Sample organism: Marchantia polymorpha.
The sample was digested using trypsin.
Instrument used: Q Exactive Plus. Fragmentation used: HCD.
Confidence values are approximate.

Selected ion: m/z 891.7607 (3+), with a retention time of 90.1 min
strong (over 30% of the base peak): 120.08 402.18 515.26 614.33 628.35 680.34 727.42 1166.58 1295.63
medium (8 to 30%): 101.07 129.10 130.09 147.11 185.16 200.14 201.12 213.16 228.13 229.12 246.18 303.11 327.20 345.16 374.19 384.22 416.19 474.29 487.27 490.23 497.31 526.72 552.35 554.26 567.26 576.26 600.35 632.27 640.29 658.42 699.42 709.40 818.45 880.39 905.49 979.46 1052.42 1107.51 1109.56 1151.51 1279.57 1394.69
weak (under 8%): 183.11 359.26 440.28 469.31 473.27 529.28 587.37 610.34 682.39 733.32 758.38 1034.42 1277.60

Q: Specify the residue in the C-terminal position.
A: K, that is, lysine.

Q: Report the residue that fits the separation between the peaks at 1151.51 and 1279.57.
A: Here the gap is 128.06, a match for glutamine (Q) with its residue mass of 128.06.

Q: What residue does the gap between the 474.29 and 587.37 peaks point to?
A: The observed gap, 113.08, agrees with the residue mass of leucine or isoleucine (L/I), 113.08.

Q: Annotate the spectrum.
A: 147.11 (y1), 246.18 (y2), 359.26 (y3), 474.29 (y4), 587.37 (y5), 658.42 (y6), 818.45 (y7), 905.49 (y8), 1109.56 (y10), 1166.58 (y11), 1295.63 (y12), 1394.69 (y13), 345.16 (b7 2+), 526.72 (b10 2+), 1151.51 (b11), 576.26 (b11 2+), 1279.57 (b12), 640.29 (b12 2+), 129.10 (y1-H2O), 130.09 (y1-NH3), 1277.60 (y12-H2O), 1034.42 (b10-H2O), 567.26 (b11-H2O 2+), 327.20 (int. VQV), 632.27 (int. PPHGQD), 101.07 (imm. Q), 120.08 (imm. F)

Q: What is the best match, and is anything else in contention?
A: GDPPHGQDTFVQVEGGFSC(+57.02)ALDLVK
ID confidence: 99%
Also possible: none